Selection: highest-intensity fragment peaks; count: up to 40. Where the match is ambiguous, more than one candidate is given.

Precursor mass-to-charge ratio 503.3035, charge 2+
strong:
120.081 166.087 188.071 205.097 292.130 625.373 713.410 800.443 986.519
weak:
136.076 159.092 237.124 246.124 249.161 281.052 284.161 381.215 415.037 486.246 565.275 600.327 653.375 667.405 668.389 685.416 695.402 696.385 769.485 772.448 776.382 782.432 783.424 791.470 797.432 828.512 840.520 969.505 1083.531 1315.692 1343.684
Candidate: LTAKILEAF, good
Modified residues: none | Molecular formula: C48H80N10O13 | Calculated monoisotopic mass: 1004.5906 Da | Matched intensity: 14% | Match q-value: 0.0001 | From protein: Phosphatidylinositol 3,4,5-trisphosphate-dependent Rac exchanger 1 protein (PREX1, Q8TCU6) | Location: 882-890 | Neutral mass: 1004.592 Da | Order not fixed by the main ion series: L1-T2, A3-E7
Peak annotations: immonium F = 120.08, y1 = 166.09, y2 = 237.12, b7 = 769.49, y7 = 791.47, b8 = 840.52
Likely co-fragmented peptide: RYSSAFTNRIFF, charge 3, m/z 503.59; its peaks: b5 = 565.28, y5 = 696.39, y6 = 797.43, b9 = 1083.53, b11 = 1343.68

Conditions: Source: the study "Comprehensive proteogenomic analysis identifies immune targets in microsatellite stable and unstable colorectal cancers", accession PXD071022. The sample material stems from Homo sapiens. Conditions of this sample: material: primary tumor tissue (colon); clinical group: colorectal adenocarcinoma; extract: HLA class I peptides (W6/32 immunoprecipitation). Undigested sample; no protease applied. The mass spectrometer was Orbitrap Ascend.